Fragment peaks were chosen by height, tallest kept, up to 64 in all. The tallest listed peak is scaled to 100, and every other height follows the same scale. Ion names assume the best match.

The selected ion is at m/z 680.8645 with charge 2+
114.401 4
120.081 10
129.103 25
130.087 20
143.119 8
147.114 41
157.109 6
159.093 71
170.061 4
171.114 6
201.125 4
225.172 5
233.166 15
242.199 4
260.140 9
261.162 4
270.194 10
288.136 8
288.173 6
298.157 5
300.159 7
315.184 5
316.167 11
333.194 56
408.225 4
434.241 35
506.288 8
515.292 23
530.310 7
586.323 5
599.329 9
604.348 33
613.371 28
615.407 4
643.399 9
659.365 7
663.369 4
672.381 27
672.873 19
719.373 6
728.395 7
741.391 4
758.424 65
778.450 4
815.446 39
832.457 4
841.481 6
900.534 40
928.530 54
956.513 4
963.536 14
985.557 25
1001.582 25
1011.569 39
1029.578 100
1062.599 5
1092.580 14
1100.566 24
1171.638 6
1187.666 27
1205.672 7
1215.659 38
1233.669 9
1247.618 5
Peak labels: 613.37 (y5) | 728.40 (y6) | 841.48 (y7) | 956.51 (y8) | 1100.57 (y10) | 1247.62 (y11) | 261.16 (b2) | 157.11 (y1-H2O) | 233.17 (a2) | 120.08 (imm(F))
Shortlist:
* IFGSDIDPEVLR, probability 0.90
Modified residues: none; Calculated mass: 1359.7034 Da; Precursor error: +8.1 ppm; Backbone bonds with an ion: 6 of 11; Protein: Phosphatidylethanolamine N-methyltransferase (DEACI_2484, A0A8S0Y393); Position in protein: 255-266; Measured neutral mass: 1359.714 Da; Order not fixed by the main ion series: G3-S4, P8-R12
Further peaks fit a co-eluting peptide: RLPYLDGITWK/2 at m/z 681.39, with 147.11 (y1) | 270.19 (b2) | 333.19 (y2) | 434.24 (y3) | 530.31 (b4) | 604.35 (y5) | 643.40 (b5) | 719.37 (y6) | 758.42 (b6) | 815.45 (b7) | 832.46 (y7) | 928.53 (b8) | 1029.58 (b9) | 1092.58 (y9) | 1205.67 (y10) | 1215.66 (b10)

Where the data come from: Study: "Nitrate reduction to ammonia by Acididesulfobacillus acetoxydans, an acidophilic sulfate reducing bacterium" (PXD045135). Sample source (organism): Acididesulfobacillus acetoxydans. Conditions of this sample: strain: DSM 29876; material: cells; medium: anoxic basal medium with glycerol and yeast extract; time: mid-exponential phase; treatment: nitrate as electron acceptor (20 mM nitrate). Digested with trypsin. Data were collected with HCD fragmentation on Orbitrap Exploris 480.